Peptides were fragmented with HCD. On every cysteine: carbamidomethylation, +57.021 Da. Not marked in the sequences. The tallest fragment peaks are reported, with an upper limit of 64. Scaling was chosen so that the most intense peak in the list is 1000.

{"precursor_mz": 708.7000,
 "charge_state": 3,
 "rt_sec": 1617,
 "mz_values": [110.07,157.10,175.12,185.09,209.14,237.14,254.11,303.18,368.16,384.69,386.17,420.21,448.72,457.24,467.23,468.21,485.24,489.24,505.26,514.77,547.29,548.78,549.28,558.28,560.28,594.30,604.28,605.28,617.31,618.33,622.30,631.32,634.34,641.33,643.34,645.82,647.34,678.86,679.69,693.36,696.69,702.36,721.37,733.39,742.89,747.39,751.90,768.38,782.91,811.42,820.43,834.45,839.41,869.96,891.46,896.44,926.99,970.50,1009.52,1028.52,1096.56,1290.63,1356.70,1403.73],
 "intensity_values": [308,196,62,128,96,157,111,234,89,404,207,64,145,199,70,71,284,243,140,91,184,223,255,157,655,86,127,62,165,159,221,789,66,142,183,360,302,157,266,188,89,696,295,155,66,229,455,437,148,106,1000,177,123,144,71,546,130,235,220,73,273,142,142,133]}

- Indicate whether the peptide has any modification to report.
  Negative.

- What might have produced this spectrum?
  SPSNVHVIGHSLGAHAAGEAGR 99%

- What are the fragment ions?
  m/z 110.07: imm(H)
m/z 157.10: a2
m/z 175.12: y1
m/z 185.09: b2
m/z 209.14: internal VH-CO
m/z 237.14: internal VH
m/z 254.11: b3-H2O
m/z 303.18: y3
m/z 368.16: b4-H2O
m/z 384.69: y8++
m/z 386.17: b4
m/z 420.21: y9++
m/z 448.72: y10++
m/z 457.24: a5
m/z 467.23: b5-H2O
m/z 468.21: b5-NH3
m/z 485.24: b5
m/z 489.24: y5
m/z 505.26: y11++
m/z 514.77: b10++
m/z 548.78: y12++
m/z 549.28: b11-H2O++
m/z 558.28: b11++
m/z 560.28: y6
m/z 594.30: a6
m/z 604.28: b6-H2O
m/z 617.31: y13++
m/z 618.33: y19+++
m/z 622.30: b6
m/z 631.32: y7
m/z 634.34: b13-H2O++
m/z 643.34: b13++
m/z 645.82: y14++
m/z 647.34: y20+++
m/z 678.86: b14++
m/z 679.69: y21+++
m/z 693.36: y15-H2O++
m/z 702.36: y15++
m/z 721.37: b7
m/z 742.89: y16-H2O++
m/z 747.39: b15++
m/z 751.90: y16++
m/z 768.38: y8
m/z 782.91: b16++
m/z 811.42: y17-H2O++
m/z 820.43: y17++
m/z 834.45: b8
m/z 839.41: y9
m/z 869.96: y18++
m/z 891.46: b9
m/z 896.44: y10
m/z 926.99: y19++
m/z 970.50: y20++
m/z 1009.52: y11
m/z 1028.52: b10
m/z 1096.56: y12
m/z 1290.63: y14
m/z 1356.70: b14
m/z 1403.73: y15